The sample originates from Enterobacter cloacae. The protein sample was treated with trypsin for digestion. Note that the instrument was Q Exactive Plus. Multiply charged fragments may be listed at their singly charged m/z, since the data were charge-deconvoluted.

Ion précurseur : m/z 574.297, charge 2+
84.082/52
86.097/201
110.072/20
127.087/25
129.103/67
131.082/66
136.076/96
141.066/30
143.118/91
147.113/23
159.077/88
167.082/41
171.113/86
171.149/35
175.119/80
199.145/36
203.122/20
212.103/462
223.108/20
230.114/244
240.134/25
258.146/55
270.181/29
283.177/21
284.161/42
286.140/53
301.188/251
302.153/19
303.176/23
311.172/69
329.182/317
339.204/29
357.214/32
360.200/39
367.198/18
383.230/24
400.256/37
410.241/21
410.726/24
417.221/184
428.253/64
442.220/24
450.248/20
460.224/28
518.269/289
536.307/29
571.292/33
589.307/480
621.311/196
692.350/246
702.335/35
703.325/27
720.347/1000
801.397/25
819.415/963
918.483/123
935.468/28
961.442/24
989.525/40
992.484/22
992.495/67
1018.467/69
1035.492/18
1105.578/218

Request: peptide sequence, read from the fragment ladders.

A neutral mass of 1146.579 Da follows from the precursor at m/z 574.297 with charge 2+.

y series, reading in from the C-terminus, initial value water plus a proton (19.018):
y1 175.119: +156.101 = R
y(n) 303.176: +128.057 = tentatively Q, or A + G, order unknown
y(n) 360.200: +57.024 = G
y(n) 417.221: +57.021 = G
y(n) 518.269: +101.048 = T
y(n) 589.307: +71.038 = A
y(n) 720.347: +131.040 = M
y(n) 819.415: +99.068 = V
y(n) 918.483: +99.068 = V
y(n) 989.525: +71.042 = A
Difference between MH+ and the last y ion: 158.06 = tentatively A + S, or G + T, order unknown

b series, N-terminal residue first, counted from a proton (1.007):
b2 159.077: +158.070 = tentatively A + S, or G + T, order unknown
b3 230.114: +71.037 = A
b4 329.182: +99.068 = V
b5 428.253: +99.071 = V

The steps fix [gap 158.070]AVVMATGG[gap 128.057]R, where a mass stands for residues that they leave open.

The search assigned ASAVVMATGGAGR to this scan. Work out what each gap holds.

AS weighs 158.069, for the gap of 158.070.
AG weighs 128.059, for the gap of 128.057.
Its calculated mass is 1146.582 Da, and the precursor gives 1146.579.

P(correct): 99%
Matched peaks: {"a2": 131.08, "b2-H2O": 141.07, "internal AV-CO": 143.12, "b2": 159.08, "internal AV": 171.11, "internal VV-CO": 171.15, "y1": 175.12, "internal VV": 199.15, "b3-H2O": 212.10, "b3": 230.11, "internal SAV-H2O": 240.13, "internal SAV": 258.15, "internal AVV": 270.18, "a4": 301.19, "internal VMA": 302.15, "y3": 303.18, "b4-H2O": 311.17, "b4": 329.18, "internal SAVV": 357.21, "y4": 360.20, "a5": 400.26, "b5-H2O": 410.24, "y5": 417.22, "b5": 428.25, "y6": 518.27, "y7-H2O": 571.29, "y7": 589.31, "y8-H2O": 702.34, "y8-NH3": 703.33, "y8": 720.35, "y9": 819.42, "y10": 918.48, "y11": 989.53}